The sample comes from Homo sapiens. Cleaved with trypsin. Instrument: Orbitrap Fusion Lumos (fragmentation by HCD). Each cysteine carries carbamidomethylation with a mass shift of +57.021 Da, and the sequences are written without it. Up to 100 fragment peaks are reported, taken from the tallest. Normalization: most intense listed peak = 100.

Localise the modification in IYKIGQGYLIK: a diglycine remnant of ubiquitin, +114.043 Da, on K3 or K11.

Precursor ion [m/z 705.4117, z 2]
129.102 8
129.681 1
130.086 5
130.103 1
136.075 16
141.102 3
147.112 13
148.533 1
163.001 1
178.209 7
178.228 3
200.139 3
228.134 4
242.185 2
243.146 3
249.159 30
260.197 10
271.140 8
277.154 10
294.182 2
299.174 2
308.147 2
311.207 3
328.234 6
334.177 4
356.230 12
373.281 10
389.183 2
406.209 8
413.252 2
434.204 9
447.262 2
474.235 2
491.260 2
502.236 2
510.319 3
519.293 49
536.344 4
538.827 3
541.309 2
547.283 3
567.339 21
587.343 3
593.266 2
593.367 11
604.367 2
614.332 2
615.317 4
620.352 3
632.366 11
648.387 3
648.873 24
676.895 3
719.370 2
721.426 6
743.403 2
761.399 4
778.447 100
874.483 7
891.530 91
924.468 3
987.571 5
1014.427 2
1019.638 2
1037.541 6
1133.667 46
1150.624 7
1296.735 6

K3 fits b3 at 519.293, y7 at 778.447 and y8 at 891.530; the alternative, K11, fails to. The answer is K3, corresponding to IYK[GG]IGQGYLIK.

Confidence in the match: 99%
Fragment ions:
y1 +K: 147.112
y2 +I: 260.197
y3 +L: 373.281
y4 +Y: 536.344
y5 +G: 593.367
y6 +Q: 721.426
y7 +G: 778.447
y8 +I: 891.530
y9 +K[GG]: 1133.667
y9++: 567.339
y10 +Y: 1296.735
y10++: 648.873
b2 +IY: 277.154
b3 +K[GG]: 519.293
b7: 874.483
b8 +Y: 1037.541
b9 +L: 1150.624
y1-H2O: 129.102
y1-NH3: 130.086
y2-H2O: 242.185
a2: 249.159
internal-IGQ: 299.174
internal-K[GG]I-CO: 328.234
internal-GYL: 334.177
internal-K[GG]I: 356.230
internal-YK[GG]: 406.209
internal-K[GG]IG: 413.252
internal-GYLI: 447.262
internal-K[GG]IGQ: 541.309
Imm-Y: 136.075
y1-H2O isotope: 130.103